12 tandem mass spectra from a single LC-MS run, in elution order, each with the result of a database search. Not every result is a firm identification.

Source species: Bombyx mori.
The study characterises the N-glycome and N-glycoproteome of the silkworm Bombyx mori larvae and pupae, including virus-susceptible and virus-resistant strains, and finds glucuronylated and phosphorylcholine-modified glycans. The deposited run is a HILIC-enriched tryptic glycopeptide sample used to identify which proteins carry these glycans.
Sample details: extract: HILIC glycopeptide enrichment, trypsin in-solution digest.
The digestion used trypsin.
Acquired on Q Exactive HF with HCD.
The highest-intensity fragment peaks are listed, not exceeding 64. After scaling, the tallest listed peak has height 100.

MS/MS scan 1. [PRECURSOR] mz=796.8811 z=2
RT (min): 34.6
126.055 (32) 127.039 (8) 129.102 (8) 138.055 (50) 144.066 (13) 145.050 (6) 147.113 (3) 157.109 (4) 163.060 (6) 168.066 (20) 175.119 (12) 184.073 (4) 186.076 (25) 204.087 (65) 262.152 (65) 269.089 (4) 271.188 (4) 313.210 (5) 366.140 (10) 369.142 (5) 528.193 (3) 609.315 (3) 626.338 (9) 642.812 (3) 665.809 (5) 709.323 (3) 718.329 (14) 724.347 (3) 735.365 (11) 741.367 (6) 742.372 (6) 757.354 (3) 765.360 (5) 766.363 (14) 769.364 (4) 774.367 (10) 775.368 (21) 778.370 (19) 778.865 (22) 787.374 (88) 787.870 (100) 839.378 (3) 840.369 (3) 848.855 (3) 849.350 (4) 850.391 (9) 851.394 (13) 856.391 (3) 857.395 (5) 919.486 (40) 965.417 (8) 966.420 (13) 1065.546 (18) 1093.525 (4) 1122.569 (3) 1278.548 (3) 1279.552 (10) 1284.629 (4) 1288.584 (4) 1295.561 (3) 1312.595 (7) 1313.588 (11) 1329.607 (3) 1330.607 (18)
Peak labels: 175.119 y1 +R; 262.152 y2 +S; 735.365 y7; 850.391 y8 +D; 965.417 y9 +D; 1278.548 y12 +PTD; 313.210 b2 +RR; 626.338 b5 +PTD; 741.367 b6 +D; 856.391 b7 +D; 1329.607 b12; 157.109 y1-18; 609.315 b5-17; 742.372 b6 isotope; 851.394 y8 isotope; 857.395 b7 isotope; 966.420 y9 isotope; 1279.552 y12 isotope; 1330.607 b12 isotope
Best match: RRPTDDDSSALDSR isolated at M+2 (good, 85%)

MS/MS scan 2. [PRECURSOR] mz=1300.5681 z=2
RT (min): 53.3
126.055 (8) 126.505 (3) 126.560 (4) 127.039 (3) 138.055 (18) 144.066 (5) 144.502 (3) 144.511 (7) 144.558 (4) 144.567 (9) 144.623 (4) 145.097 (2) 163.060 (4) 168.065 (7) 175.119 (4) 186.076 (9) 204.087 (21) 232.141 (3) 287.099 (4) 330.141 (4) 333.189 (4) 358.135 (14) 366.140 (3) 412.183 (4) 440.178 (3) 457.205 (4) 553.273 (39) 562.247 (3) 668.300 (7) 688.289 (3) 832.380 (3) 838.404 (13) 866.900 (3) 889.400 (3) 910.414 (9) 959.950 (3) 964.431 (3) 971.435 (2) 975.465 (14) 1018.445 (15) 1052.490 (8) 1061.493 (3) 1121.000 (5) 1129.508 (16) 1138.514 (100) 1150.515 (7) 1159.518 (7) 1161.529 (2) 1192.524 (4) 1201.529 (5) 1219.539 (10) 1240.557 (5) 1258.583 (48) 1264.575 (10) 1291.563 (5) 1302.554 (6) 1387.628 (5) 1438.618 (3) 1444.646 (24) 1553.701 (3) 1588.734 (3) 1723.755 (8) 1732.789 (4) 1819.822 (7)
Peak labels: 175.119 y1 +R; 964.431 y9; 832.380 y7-18; 889.400 y8-18
Best match: YGHHIYSTQSDGSSDGGYC[Carbamidomethyl]GTPPR isolated at M+1 (tentative, 50%); YDYGDYDC[Carbamidomethyl]NYKAHMKC[Carbamidomethyl]IGLGR isolated at M+1 (speculative, 5%)
More than one sequence is compatible with the scan.

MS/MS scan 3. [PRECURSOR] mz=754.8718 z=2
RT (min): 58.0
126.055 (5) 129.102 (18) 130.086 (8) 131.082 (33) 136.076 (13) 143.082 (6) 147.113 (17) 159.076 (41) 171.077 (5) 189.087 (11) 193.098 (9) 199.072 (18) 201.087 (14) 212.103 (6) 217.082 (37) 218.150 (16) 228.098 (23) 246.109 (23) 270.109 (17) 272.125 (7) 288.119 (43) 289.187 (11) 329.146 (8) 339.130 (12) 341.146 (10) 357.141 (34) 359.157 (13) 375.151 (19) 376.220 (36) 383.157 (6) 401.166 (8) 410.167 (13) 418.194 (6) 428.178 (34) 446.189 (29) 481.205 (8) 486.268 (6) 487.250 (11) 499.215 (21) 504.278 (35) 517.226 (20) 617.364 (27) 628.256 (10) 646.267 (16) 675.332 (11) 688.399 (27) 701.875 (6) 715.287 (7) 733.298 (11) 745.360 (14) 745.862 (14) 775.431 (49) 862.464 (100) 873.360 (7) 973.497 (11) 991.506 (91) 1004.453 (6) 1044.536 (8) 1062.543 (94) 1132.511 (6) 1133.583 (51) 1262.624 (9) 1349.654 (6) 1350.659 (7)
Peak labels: 147.113 y1 +K; 218.150 y2 +A; 289.187 y3 +A; 376.220 y4 +S; 504.278 y5 +Q; 617.364 y6 +I; 688.399 y7 +A; 775.431 y8 +S; 862.464 y9 +S; 991.506 y10 +E; 1062.543 y11 +A; 1133.583 y12 +A; 1262.624 y13 +E; 1349.654 y14 +S; 675.332 y14^2+; 159.076 b2 +SA; 246.109 b3 +S; 375.151 b4 +E; 446.189 b5 +A; 517.226 b6 +A; 646.267 b7 +E; 733.298 b8 +S; 1004.453 b11 +SAI; 1132.511 b12 +Q; 129.102 y1-18; 130.086 y1-17; 486.268 y5-18; 487.250 y5-17; 973.497 y10-18; 1044.536 y11-18; 228.098 b3-18; 357.141 b4-18; 428.178 b5-18; 499.215 b6-18; 628.256 b7-18; 715.287 b8-18; 873.360 b10-18; 131.082 a2; 418.194 a5; 745.360 parent-18^2+; 143.082 int(AA); 189.087 int(SE-28); 199.072 int(SE-18); 201.087 int(EA); 217.082 int(SE); 270.109 int(ASE-18); 272.125 int(EAA); 288.119 int(ASE); 359.157 int(ASEA); 401.166 int(EAAE); 745.862 parent-18^2+ isotope; 1350.659 y14 isotope
Best match: SASEAAESSAIQSAAK isolated at M+1 (firm, 99%)
Taxon: Bombyx mori

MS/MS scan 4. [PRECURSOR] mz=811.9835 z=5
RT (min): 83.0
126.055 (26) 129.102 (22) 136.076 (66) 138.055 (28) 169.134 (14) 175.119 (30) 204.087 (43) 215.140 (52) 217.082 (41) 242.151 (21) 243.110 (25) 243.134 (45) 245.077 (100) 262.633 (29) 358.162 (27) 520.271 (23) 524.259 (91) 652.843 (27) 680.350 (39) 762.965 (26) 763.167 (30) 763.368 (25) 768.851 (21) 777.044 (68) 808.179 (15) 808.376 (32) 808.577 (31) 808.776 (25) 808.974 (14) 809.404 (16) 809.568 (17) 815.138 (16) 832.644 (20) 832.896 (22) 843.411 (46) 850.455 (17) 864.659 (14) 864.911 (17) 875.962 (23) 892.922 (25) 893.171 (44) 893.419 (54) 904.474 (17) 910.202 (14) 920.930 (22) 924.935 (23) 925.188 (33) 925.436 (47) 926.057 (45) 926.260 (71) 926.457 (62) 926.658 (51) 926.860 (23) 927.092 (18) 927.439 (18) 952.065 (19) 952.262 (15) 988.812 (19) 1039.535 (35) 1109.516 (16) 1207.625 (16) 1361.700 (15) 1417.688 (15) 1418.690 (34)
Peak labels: 175.119 y1 +R; 524.259 y4 +PHD; 262.633 y4^2+; 680.350 y6 +GV; 843.411 y7 +Y; 1039.535 y9 +PV; 520.271 y9^2+; 1207.625 y11 +PA; 652.843 y12^2+ +P; 1361.700 y13 +G; 988.812 y29^3+; 1109.516 y32^3+ +AYQ; 245.077 b2 +DE; 358.162 b3 +I; 217.082 a2; 808.179 parent-17^5+; 136.076 immonium Y; 808.376 parent-17^5+ isotope; 808.577 parent-17^5+ 2nd isotope; 808.776 parent-17^5+ 3rd isotope
Best match: DEIQNQAYQSVSSSHGHGHGVSSHYGPPAPVYGVPHDR isolated at M+2 (tentative, 50%); DEIQN[Deamidated]QAYQSVSSSHGHGHGVSSHYGPPAPVYGVPHDR isolated at M+1 (speculative, 20%); DEIQNQAYQ[Deamidated]SVSSSHGHGHGVSSHYGPPAPVYGVPHDR isolated at M+1 (speculative, 5%); DEIQNQ[Deamidated]AYQSVSSSHGHGHGVSSHYGPPAPVYGVPHDR isolated at M+1 (speculative, 5%)
Deamidation and a 13C precursor both add about 1 Da.
Taxon: Bombyx mori

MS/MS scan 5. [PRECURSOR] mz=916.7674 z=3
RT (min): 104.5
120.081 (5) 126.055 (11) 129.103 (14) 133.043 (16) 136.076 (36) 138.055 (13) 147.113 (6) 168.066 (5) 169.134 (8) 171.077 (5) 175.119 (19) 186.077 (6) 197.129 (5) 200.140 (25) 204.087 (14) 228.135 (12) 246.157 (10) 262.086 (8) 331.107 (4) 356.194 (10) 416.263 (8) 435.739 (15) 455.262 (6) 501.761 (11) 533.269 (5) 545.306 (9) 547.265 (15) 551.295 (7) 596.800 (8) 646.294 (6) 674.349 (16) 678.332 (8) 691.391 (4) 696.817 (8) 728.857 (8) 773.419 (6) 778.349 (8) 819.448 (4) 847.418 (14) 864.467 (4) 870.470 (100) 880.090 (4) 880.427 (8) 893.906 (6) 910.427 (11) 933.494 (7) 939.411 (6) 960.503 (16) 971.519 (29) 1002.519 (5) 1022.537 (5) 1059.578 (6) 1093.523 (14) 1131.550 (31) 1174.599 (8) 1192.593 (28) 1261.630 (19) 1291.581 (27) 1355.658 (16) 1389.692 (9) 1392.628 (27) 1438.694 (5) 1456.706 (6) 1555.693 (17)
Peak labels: 175.119 y1 +R; 246.157 y2 +A; 416.263 y4 +AV; 545.306 y5 +E; 674.349 y6 +E; 773.419 y7 +V; 870.470 y8 +P; 435.739 y8^2+; 971.519 y9 +T; 1131.550 y10 +C[Carbamidomethyl]; 1291.581 y11 +C[Carbamidomethyl]; 646.294 y11^2+; 1392.628 y12 +T; 696.817 y12^2+; 1555.693 y13 +Y; 778.349 y13^2+; 228.135 b2 +NL; 356.194 b3 +Q; 455.262 b4 +V; 691.391 b6 +VH; 819.448 b7 +Q; 933.494 b8 +N; 1093.523 b9 +C[Carbamidomethyl]; 547.265 b9^2+; 1192.593 b10 +V; 596.800 b10^2+; 1355.658 b11 +Y; 678.332 b11^2+; 1456.706 b12 +T; 728.857 b12^2+; 939.411 b15^2+ +C[Carbamidomethyl]C[Carbamidomethyl]T; 1438.694 b12-18; 200.140 a2; 910.427 parent-18^3+; 169.134 int(PV-28); 197.129 int(PV); 262.086 int(TC[Carbamidomethyl]); 133.043 immonium C(cam); 136.076 immonium Y
Best match: NLQVVHQNC[Carbamidomethyl]VYTC[Carbamidomethyl]C[Carbamidomethyl]TPVEEAVAR isolated at M+1 (firm, 99%)
Taxon: Bombyx mori

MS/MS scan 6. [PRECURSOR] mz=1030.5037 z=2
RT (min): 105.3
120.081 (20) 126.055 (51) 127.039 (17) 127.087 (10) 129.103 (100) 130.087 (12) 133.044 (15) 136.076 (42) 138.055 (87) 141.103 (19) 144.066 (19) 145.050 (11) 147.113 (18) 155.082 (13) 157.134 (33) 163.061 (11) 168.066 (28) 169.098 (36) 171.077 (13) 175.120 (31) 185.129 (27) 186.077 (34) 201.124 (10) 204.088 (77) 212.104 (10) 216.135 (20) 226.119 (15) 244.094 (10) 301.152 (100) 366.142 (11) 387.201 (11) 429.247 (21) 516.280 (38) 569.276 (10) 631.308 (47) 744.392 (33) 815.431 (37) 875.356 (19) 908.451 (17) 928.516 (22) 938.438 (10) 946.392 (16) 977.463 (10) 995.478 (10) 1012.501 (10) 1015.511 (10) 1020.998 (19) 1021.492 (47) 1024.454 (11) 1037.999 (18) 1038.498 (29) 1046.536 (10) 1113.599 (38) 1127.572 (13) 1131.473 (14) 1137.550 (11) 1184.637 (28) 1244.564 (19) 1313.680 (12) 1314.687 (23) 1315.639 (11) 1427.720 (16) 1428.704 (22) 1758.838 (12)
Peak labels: 301.152 y3 +PAN; 429.247 y4 +K; 516.280 y5 +S; 631.308 y6 +D; 744.392 y7 +L; 815.431 y8 +A; 928.516 y9 +L; 1113.599 y11 +GQ; 1184.637 y12 +A; 1313.680 y13 +E; 1427.720 y14 +N; 185.129 b2 +AL; 875.356 b8; 946.392 b9 +A; 1131.473 b11 +GQ; 1244.564 b12 +L; 1758.838 b17; 157.134 a2; 1020.998 parent-18^2+; 1021.492 parent-17^2+; 133.044 immonium C(cam); 1314.687 y13 isotope
Best match: ALTDC[Carbamidomethyl]ANEAGQLALDSKPAN isolated at M+1 (firm, 99%)
Taxon: Bombyx mori

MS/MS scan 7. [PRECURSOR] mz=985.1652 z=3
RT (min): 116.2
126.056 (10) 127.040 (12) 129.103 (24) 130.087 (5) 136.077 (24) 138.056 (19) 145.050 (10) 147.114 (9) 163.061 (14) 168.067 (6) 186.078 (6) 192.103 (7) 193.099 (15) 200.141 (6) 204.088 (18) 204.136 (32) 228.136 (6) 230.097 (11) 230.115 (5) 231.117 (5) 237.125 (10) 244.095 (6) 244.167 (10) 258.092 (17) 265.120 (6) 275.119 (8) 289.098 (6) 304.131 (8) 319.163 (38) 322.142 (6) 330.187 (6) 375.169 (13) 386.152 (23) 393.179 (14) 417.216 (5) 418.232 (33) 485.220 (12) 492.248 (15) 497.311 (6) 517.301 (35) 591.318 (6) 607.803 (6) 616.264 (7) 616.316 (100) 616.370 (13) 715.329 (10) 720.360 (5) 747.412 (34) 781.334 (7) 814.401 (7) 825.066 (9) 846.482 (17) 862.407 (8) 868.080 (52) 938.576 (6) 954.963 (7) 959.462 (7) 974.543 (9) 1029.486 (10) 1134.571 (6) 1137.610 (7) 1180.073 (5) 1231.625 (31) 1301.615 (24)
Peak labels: 147.114 y1 +K; 244.167 y2 +P; 497.311 y5 +PGV; 938.576 y9; 322.142 b2 +[Carbamidomethyl]-YT; 781.334 b15^2+; 129.103 y1-18; 130.087 y1-17; 304.131 b2-18; 417.216 b3-18; 193.099 a1; 136.077 immonium Y
Best match: [Carbamidomethyl]-YTISASNAHGNDSADIEVIVVDKPGVPK (speculative, 30%)

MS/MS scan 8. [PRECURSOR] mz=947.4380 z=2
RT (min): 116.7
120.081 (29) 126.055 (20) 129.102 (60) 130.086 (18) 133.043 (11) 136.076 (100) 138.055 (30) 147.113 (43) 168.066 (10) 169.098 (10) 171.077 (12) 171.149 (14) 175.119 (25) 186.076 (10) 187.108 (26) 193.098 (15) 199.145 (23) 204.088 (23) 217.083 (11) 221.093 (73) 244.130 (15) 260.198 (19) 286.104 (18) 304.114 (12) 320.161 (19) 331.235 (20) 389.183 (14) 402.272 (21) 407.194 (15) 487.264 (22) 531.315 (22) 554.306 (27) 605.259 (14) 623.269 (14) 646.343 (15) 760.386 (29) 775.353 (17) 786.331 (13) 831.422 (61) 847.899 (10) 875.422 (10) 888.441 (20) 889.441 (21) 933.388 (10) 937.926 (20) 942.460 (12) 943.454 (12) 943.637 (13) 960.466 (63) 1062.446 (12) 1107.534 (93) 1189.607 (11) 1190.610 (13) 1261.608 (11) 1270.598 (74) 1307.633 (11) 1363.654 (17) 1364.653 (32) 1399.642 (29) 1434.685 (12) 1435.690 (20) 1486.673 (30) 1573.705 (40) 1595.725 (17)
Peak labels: 147.113 y1 +K; 260.198 y2 +L; 331.235 y3 +A; 402.272 y4 +A; 531.315 y5 +E; 646.343 y6 +D; 760.386 y7 +N; 831.422 y8 +A; 960.466 y9 +E; 1107.534 y10 +F; 1270.598 y11 +Y; 1399.642 y12 +E; 1486.673 y13 +S; 1573.705 y14 +S; 221.093 b2 +YG; 320.161 b3 +V; 407.194 b4 +S; 623.269 b6 +SE; 786.331 b7 +Y; 1062.446 b9 +FE; 129.102 y1-18; 130.086 y1-17; 942.460 y9-18; 389.183 b4-18; 605.259 b6-18; 193.098 a2; 937.926 parent-18^2+; 169.098 int(VS-18); 187.108 int(VS); 217.083 int(SE); 244.130 int(GVS); 286.104 int(SSE-18); 304.114 int(SSE); 120.081 immonium F; 136.076 immonium Y
Best match: YGVSSEYFEANDEAALK isolated at M+1 (firm, 99%)
Taxon: Bombyx mori

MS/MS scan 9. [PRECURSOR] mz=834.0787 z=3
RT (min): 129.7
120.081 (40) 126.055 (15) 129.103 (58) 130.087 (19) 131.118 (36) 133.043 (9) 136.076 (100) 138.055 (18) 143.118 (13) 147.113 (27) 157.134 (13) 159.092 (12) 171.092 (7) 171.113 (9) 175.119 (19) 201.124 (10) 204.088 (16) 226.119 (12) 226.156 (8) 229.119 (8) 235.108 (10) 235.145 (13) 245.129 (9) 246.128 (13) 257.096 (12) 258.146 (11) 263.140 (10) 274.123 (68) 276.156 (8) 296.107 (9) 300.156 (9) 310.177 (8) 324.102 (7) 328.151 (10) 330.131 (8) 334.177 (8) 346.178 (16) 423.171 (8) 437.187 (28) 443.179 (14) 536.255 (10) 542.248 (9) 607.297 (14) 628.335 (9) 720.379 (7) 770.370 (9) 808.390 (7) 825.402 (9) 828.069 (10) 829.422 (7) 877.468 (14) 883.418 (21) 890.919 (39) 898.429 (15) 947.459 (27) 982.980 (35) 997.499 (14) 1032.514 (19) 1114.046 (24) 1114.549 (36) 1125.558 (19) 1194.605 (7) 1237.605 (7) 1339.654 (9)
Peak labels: 147.113 y1 +K; 310.177 y2 +Y; 263.140 y4^2+ +SQ; 883.418 y15^2+; 226.156 b2 +KP; 129.103 y1-18; 130.087 y1-17; 828.069 parent-17^3+; 120.081 immonium F; 136.076 immonium Y
Best match: KPFVFDPIGDEDREDITSQYK isolated at M+1 (fair, 70%)

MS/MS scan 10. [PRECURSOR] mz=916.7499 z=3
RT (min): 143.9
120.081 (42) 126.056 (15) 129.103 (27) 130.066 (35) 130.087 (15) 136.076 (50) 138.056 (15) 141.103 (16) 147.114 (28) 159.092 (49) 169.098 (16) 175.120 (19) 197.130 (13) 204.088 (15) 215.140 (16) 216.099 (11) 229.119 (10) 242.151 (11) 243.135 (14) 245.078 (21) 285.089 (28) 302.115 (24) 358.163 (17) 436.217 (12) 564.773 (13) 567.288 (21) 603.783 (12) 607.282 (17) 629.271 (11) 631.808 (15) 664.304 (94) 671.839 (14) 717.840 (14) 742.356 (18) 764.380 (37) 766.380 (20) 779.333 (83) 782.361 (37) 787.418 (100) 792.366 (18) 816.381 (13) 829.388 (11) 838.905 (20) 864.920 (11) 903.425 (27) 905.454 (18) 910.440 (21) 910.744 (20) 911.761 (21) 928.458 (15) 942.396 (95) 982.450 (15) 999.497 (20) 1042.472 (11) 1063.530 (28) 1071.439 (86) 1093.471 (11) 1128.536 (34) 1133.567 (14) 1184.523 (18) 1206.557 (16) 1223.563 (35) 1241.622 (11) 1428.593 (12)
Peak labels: 175.120 y1 +R; 436.217 y4 +SSS; 607.282 y6 +GN; 664.304 y7 +G; 779.333 y8 +D; 942.396 y9 +Y; 1071.439 y10 +E; 1184.523 y11 +I; 1428.593 y13 +DE; 1223.563 y23^2+; 302.115 b2 +WD; 1093.471 b10; 1206.557 b11 +I; 603.783 b11^2+; 717.840 b13^2+ +ID; 782.361 b14^2+ +E; 838.905 b15^2+ +I; 903.425 b16^2+ +E; 1042.472 b18^2+ +YD; 910.744 parent-17^3+; 215.140 int(EI-28); 229.119 int(ID); 243.135 int(EI); 245.078 int(DE); 358.163 int(IDE); 136.076 immonium Y; 159.092 immonium W
Best match: WDPSVGHGQEIIDEIEYDGGNSSSR isolated at M+1 (firm, 99%)

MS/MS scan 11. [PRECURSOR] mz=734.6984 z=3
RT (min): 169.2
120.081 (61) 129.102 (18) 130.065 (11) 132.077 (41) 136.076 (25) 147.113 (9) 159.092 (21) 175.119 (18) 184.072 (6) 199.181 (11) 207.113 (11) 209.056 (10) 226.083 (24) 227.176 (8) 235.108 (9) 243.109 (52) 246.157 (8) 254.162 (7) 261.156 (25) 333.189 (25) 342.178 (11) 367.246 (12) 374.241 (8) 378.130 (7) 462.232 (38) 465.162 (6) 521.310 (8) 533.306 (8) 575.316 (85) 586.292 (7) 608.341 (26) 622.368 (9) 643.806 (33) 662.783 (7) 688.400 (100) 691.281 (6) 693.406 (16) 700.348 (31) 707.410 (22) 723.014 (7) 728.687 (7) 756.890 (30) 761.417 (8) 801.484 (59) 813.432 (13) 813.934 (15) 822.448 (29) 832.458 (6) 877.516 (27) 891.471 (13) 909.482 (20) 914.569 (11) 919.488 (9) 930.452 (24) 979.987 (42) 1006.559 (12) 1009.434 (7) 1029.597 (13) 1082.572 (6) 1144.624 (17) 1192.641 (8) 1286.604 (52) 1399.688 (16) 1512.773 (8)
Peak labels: 147.113 y1 +K; 261.156 y2 +N; 374.241 y3 +I; 521.310 y4 +F; 608.341 y5 +S; 707.410 y6 +V; 877.516 y8 +GL; 1006.559 y9 +E; 1192.641 y10 +W; 930.452 y16^2+; 979.987 y17^2+ +V; 243.109 b2 +NQ; 342.178 b3 +V; 1009.434 b9; 662.783 b11^2+ +WE; 129.102 y1-18; 226.083 b2-17; 728.687 parent-17^3+; 120.081 immonium F; 159.092 immonium W
Best match: NQVDASHQEWEGLVSFINK isolated at M+1 (firm, 99%)

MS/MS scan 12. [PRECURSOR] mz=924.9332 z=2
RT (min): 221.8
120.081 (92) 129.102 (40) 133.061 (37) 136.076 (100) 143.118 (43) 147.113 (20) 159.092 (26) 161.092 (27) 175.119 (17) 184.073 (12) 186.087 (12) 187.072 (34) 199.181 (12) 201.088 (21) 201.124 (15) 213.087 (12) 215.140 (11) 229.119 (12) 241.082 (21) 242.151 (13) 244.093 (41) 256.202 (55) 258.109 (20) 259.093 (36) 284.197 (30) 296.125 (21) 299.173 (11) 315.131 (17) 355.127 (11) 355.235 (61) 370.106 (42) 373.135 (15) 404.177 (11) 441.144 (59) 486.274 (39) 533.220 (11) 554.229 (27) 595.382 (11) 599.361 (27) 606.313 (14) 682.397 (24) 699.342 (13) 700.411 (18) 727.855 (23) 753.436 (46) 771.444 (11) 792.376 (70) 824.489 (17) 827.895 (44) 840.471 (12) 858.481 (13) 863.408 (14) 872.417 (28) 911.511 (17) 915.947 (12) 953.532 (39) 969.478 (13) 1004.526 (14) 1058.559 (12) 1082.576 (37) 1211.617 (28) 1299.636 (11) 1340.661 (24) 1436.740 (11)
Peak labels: 161.092 y2 +AA; 404.177 y5 +GGE; 533.220 y6 +E; 284.197 b2 +[Carbamidomethyl]-LI; 355.235 b3 +A; 486.274 b4 +M; 599.361 b5 +L; 700.411 b6 +T; 771.444 b7 +A; 858.481 b8 +S; 1058.559 b10 +AE; 682.397 b6-18; 753.436 b7-18; 840.471 b8-18; 911.511 b9-18; 143.118 a1; 256.202 a2; 244.093 int(EGG); 258.109 int(GEA); 315.131 int(GGEA); 373.135 int(EEGG)
Best match: [Carbamidomethyl]-LIAMLTASAEEEEGGEAA (fair, 70%)